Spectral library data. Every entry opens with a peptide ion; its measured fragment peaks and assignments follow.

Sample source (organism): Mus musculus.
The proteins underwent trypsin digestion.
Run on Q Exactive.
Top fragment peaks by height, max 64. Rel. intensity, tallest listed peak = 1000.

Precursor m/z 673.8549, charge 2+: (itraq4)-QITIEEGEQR
273.167 → 1000 "b1"
1202.597 → 983
291.214 → 943
145.109 → 872 "whole tag"
303.177 → 768 "y2"
175.119 → 766 "y1"
1074.541 → 753 "y9"
961.458 → 738 "y8"
489.242 → 461 "y4"
573.335 → 433
1185.577 → 334
388.267 → 311
618.283 → 308 "y5"
747.326 → 301 "y6"
245.172 → 283 "a1"
860.410 → 271 "y7"
469.290 → 267 "b3-H2O"
462.323 → 255
1184.587 → 251
386.252 → 200 "b2"
487.300 → 197 "b3"
286.151 → 186 "y2-NH3"
665.342 → 184 "p-NH3²⁺"
244.129 → 181
158.092 → 171 "y1-NH3"
110.071 → 133
729.427 → 120 "b5"
461.320 → 107
228.182 → 107
198.106 → 102
269.124 → 93
215.139 → 88 "int. IT"
162.135 → 88
235.119 → 86
268.140 → 82
390.283 → 81
472.214 → 80 "y4-NH3"
475.290 → 76
187.071 → 74 "int. EG"
201.114 → 73
358.256 → 73 "a2"
541.308 → 71
710.313 → 71
187.144 → 71 "int. IT-CO"
243.134 → 70 "int. IE"
600.274 → 70 "y5-H2O"
133.043 → 70
288.202 → 70
930.544 → 70
858.467 → 68 "b6"
120.081 → 67
378.247 → 65
348.237 → 64
600.385 → 63 "b4"
943.449 → 62 "y8-H2O"
582.373 → 62 "b4-H2O"
1027.502 → 61 "b8-NH3"
917.428 → 60
272.171 → 59
163.118 → 58
102.055 → 58 "Imm-E"
112.087 → 58 "Imm-R-NH3"
246.157 → 56
655.337 → 56
Probability: 0.99

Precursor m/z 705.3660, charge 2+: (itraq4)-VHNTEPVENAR
685.363 → 1000 "y6"
1029.495 → 628 "y9"
110.071 → 454 "Imm-H"
1166.554 → 450 "y10"
915.453 → 443 "y8"
145.108 → 393 "whole tag"
1265.623 → 354
360.199 → 286 "y3"
252.109 → 280 "int. HN"
175.119 → 275 "y1"
1012.471 → 194 "y9-NH3"
814.406 → 193 "y7"
244.177 → 161 "b1"
668.336 → 155 "y6-NH3"
216.182 → 147 "a1"
326.171 → 124 "int. EPV"
388.268 → 122
725.370 → 115 "b5"
482.199 → 105 "int. HNTE"
381.236 → 104 "b2"
169.134 → 98 "int. PV-CO"
495.280 → 93 "b3"
246.156 → 91 "y2"
158.092 → 90 "y1-NH3"
343.172 → 87 "y3-NH3"
511.251 → 85 "int. PVENA"
440.214 → 81 "int. PVEN"
583.781 → 81 "y10²⁺"
489.241 → 79 "y4"
1149.531 → 76 "y10-NH3"
197.128 → 76 "int. PV"
207.088 → 72
796.395 → 68 "y7-H2O"
578.317 → 68 "b4-H2O"
235.083 → 64
216.098 → 62 "int. NT"
1011.485 → 58 "y9-H2O"
558.308 → 56
897.443 → 55 "y8-H2O"
1276.607 → 55
291.120 → 53
353.241 → 52 "a2"
1248.599 → 52
229.129 → 51 "y2-NH3"
411.715 → 49 "b6²⁺"
472.214 → 47 "y4-NH3"
707.359 → 45 "b5-H2O"
353.157 → 43 "int. HNT"
224.114 → 42 "int. HN-CO"
625.331 → 41
237.134 → 41
588.310 → 40 "y5"
596.329 → 38 "b4"
475.272 → 38
581.266 → 37
464.188 → 36
335.146 → 36 "int. HNT-H2O"
667.352 → 35 "y6-H2O"
297.119 → 34
291.214 → 34
651.311 → 34
871.427 → 33
1148.543 → 32 "y10-H2O"
575.270 → 31 "y10-NH3²⁺"
Probability: 0.99

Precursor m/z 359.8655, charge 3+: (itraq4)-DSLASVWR
175.119 → 1000 "y1"
347.168 → 546 "b2"
159.092 → 510 "Imm-W"
260.136 → 429 "b1"
432.258 → 385 "a3"
547.299 → 313 "y4"
460.253 → 297 "b3"
344.172 → 274 "y2-NH3"
145.109 → 270 "whole tag"
159.113 → 216 "int. SV-CO"
158.093 → 207 "y1-NH3"
299.150 → 177
327.145 → 173
319.174 → 162 "a2"
246.157 → 142
258.193 → 137
188.151 → 122
173.596 → 112
329.158 → 107 "b2-H2O"
442.242 → 104 "b3-H2O"
229.130 → 97
230.198 → 84
157.134 → 79 "int. LA-CO"
531.290 → 72 "b4"
600.316 → 71 "b5-H2O"
430.242 → 71
414.246 → 70
185.129 → 68 "int. LA"
618.336 → 67 "y5"
198.087 → 65
229.109 → 64
130.065 → 59
150.593 → 58
277.130 → 56
170.060 → 55
218.162 → 55
342.018 → 51
402.246 → 49
202.017 → 47
342.213 → 47
132.081 → 46
112.087 → 46 "Imm-R-NH3"
461.262 → 44
324.203 → 43
164.591 → 40
127.087 → 38
120.081 → 35
173.129 → 35 "int. SL-CO"
571.264 → 33
124.076 → 33
419.189 → 32
201.124 → 32 "int. SL"
274.153 → 32 "y4²⁺"
157.108 → 32 "y1-H2O"
331.246 → 32
326.162 → 31
141.102 → 30
187.087 → 30
291.215 → 29
130.098 → 29
159.077 → 27 "int. AS"
172.590 → 27 "y2-NH3²⁺"
258.160 → 27
187.108 → 25 "int. SV"
Probability: 0.90

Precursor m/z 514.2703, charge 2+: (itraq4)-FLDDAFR
883.431 → 1000
393.224 → 619 "y3"
175.119 → 537 "y1"
508.251 → 417 "y4"
736.362 → 383 "y6"
635.316 → 348 "b4"
120.081 → 310 "Imm-F"
145.108 → 268 "whole tag"
291.215 → 183
110.071 → 183
159.092 → 172
706.353 → 170 "b5"
292.177 → 161 "b1"
623.278 → 160 "y5"
520.289 → 157 "b3"
305.160 → 154 "y2-NH3"
158.092 → 146 "y1-NH3"
156.077 → 138
388.267 → 137
136.076 → 136
549.315 → 100
884.554 → 97
264.183 → 74 "a1"
557.305 → 71
302.098 → 70 "int. DDA"
491.219 → 59
322.187 → 57 "y2"
133.061 → 54
190.097 → 51
376.199 → 50 "y3-NH3"
454.269 → 49
405.261 → 49 "b2"
755.514 → 46
233.165 → 45
520.326 → 45
348.237 → 44
191.118 → 43 "int. AF-CO"
274.151 → 43
662.406 → 42
271.176 → 41
485.321 → 40
372.237 → 38
112.087 → 38 "Imm-R-NH3"
436.231 → 38
130.065 → 38
866.405 → 38
606.253 → 36 "y5-NH3"
591.273 → 36
344.144 → 36 "int. LDD"
183.149 → 33
534.254 → 33
468.266 → 32
449.165 → 32 "int. DDAF"
415.181 → 31 "int. LDDA"
246.157 → 30
562.252 → 30
358.187 → 29
474.266 → 28
163.118 → 28
590.272 → 27
258.193 → 27
280.178 → 27
219.113 → 27 "int. AF"
261.159 → 26
Probability: 0.99